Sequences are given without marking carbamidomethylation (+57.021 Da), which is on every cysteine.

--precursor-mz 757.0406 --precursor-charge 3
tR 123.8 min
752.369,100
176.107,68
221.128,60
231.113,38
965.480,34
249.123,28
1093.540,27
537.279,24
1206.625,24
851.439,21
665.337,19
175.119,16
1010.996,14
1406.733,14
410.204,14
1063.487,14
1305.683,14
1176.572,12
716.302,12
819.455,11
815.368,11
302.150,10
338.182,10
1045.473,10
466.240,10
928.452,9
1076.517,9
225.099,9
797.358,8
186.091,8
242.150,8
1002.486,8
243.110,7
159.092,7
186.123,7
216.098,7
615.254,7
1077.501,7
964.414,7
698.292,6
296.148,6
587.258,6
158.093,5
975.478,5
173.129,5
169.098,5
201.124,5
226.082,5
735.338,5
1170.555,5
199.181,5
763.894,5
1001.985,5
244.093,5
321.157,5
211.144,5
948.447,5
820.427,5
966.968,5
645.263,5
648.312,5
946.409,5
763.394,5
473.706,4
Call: FTAGDFSHTVIQNVSQAQYR
Match confidence: 99%
Chemical formula: C100H149N29O32
Mass error: +3.4 ppm
Matched intensity: 74%
Species: Caenorhabditis elegans
Measured neutral mass: 2268.100 Da
Peak annotations: 158.093 [y1-NH3]; 173.129 [int. TV-CO]; 175.119 [y1]; 201.124 [int. TV]; 216.098 [int. SQ]; 221.128 [a2]; 225.099 [int. SH]; 231.113 [b2-H2O]; 242.150 [int. IQ]; 243.110 [int. QN]; 244.093 [int. AGD]; 249.123 [b2]; 302.150 [b3-H2O]; 321.157 [y2-NH3]; 338.182 [y2]; 466.240 [y3]; 473.706 [b9-H2O^2+]; 537.279 [y4]; 648.312 [y5-NH3]; 665.337 [y5]; 735.338 [y6-NH3]; 752.369 [y6]; 763.394 [y13-H2O^2+]; 763.894 [y13-NH3^2+]; 851.439 [y7]; 946.409 [b9-H2O]; 948.447 [y8-NH3]; 964.414 [b9]; 965.480 [y8]; 966.968 [y17-NH3^2+]; 975.478 [y17^2+]; 1001.985 [y18-H2O^2+]; 1002.486 [y18-NH3^2+]; 1010.996 [y18^2+]; 1045.473 [b10-H2O]; 1063.487 [b10]; 1076.517 [y9-NH3]; 1093.540 [y9]; 1176.572 [b11]; 1206.625 [y10]; 1305.683 [y11]; 1406.733 [y12]

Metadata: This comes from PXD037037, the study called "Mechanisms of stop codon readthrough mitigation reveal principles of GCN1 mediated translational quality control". Species listed for the study: Caenorhabditis elegans and Homo sapiens. Proteins were digested with trypsin. The instrument in this experiment was Q Exactive HF; ions were fragmented by HCD.